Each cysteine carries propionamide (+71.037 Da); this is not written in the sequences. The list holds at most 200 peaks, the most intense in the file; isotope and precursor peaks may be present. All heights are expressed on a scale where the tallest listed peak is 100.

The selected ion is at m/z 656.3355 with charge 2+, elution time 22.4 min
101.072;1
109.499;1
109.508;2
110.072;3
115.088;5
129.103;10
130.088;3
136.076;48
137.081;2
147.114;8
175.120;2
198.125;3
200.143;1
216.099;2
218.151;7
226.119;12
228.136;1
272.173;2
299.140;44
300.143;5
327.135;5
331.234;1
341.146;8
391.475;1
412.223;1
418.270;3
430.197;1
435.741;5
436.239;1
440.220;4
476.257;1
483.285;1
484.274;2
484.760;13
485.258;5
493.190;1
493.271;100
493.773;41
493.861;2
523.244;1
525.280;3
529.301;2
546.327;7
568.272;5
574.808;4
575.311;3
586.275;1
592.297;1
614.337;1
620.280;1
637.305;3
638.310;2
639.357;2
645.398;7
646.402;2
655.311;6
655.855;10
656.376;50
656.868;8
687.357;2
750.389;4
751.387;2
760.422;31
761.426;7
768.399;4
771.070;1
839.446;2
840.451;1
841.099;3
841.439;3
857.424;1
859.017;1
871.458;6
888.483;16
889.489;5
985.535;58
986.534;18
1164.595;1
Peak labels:
ion	m/z
y1 +K	147.114
y2 +A	218.151
y3 +I	331.234
y4 +S	418.270
y5 +Q	546.327
y6 +V	645.398
y7 +D	760.422
y8 +Q	888.483
y9 +P	985.535
y9 2+	493.271
y10 2+ +Y	574.808
b2 +YY	327.135
y1-H2O	129.103
y1-NH3	130.088
y5-NH3	529.301
y8-NH3	871.458
y8-H2O 2+	435.741
y9-NH3 2+	484.760
a2	299.140
PQ-CO internal	198.125
QS internal	216.099
PQ internal	226.119
VQ internal	228.136
PQD internal	341.146
DVQS internal	430.197
PQDV internal	440.220
PQDVQ internal	568.272
PQDVQS internal	655.311
Imm-Q	101.072
Imm-Y	136.076
Imm-Y 13C	137.081
a2 13C	300.143
y8-H2O 2+ 13C	436.239
y9-NH3 2+ 13C	485.258
y9 2+ 13C	493.773
y10 2+ 13C	575.311
y6 13C	646.402
y7 13C	761.426
y8 13C	889.489
y9 13C	986.534
ID: YYPQDVQSIAK
Confidence in the match: high, 99%
Competing matches: none close
Formula: C60H90N14O19
Theoretical neutral mass: 1310.6507 Da
Bonds covered: 10 of 10
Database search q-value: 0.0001
Protein: Fe-S oxidoreductase (SAMN02745219_02671, A0A1M6JQL7)
Protein positions: 178-188
Observed mass: 1310.656 Da
Order not shown by the fragments: none

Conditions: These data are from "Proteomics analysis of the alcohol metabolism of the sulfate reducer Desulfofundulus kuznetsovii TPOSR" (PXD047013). Organism of origin: Desulfofundulus sp. TPOSR. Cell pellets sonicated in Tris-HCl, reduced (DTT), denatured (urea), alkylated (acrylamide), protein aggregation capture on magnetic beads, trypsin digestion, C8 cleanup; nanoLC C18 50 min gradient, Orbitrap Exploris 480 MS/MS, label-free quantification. Experimental condition: strain: TPOSR (DSM 110707); genome: GCF_011393055.1; material: cells; treatment: lactate (20 mM) as electron donor; time: mid-exponential phase. Cleaved with trypsin. Fragment spectra were generated by HCD and measured on Orbitrap Exploris 480.